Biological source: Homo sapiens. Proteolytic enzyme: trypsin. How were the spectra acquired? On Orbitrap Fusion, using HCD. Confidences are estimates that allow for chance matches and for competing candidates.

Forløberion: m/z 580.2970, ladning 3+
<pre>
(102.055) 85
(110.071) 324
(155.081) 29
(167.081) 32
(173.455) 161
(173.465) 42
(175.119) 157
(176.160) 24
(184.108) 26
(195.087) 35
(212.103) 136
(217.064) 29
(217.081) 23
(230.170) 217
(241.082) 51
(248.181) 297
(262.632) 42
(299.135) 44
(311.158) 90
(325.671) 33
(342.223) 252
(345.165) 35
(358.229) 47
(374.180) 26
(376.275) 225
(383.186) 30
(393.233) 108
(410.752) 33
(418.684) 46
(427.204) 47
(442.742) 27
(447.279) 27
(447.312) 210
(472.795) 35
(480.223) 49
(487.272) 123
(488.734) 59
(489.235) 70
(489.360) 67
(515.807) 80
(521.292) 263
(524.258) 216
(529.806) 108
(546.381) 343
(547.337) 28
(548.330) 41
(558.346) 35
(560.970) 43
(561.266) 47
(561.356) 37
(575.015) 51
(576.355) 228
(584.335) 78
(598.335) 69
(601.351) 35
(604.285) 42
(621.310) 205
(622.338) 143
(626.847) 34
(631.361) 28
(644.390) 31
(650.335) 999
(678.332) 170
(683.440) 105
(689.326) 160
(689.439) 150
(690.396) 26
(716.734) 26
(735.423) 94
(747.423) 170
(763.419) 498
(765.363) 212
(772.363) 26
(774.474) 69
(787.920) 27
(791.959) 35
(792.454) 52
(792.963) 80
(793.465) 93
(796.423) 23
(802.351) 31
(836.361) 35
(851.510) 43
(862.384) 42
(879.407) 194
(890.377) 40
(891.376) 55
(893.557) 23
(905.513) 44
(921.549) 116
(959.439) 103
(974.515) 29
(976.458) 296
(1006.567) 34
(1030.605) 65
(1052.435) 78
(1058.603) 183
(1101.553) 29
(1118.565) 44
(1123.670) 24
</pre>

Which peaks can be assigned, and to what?
E immonium at 102.055, H immonium at 110.071, int(GP) at 155.081, y1 at 175.119, int(PN-28) at 184.108, int(PN) at 212.103, tag ion at 230.170, y4^2+ at 262.632, int(PNS) at 299.135, y5^2+ at 311.158, y7-18^2+ at 374.180, y7^2+ at 383.186, b1 at 393.233, y3 at 427.204, y9-17^2+ at 480.223, y9^2+ at 488.734, y9^2+ iso1 at 489.235, b2 at 521.292, y4 at 524.258, y5-17 at 604.285, y5 at 621.310, a3 at 622.338, b3 at 650.335, y6 at 678.332, a4 at 735.423, b4 at 763.419, y7 at 765.363, y8-17 at 862.384, y8 at 879.407, y9-17 at 959.439, b6 at 974.515, y9 at 976.458, b8 at 1118.565

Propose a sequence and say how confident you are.
(tmt)-YQELPNSGPPHDR
Est. probability: 99%

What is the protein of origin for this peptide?
Interferon-induced, double-stranded RNA-activated protein kinase (EIF2AK2, P19525), residues 27 to 39.

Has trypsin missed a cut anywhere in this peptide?
It has none.

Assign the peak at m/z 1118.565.
The signal at m/z 1118.565 is annotated b8: the first 8 residues (YQELPNSG), charge 1+.

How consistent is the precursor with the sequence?
Calculated m/z: 580.2952; error: +3.1 ppm.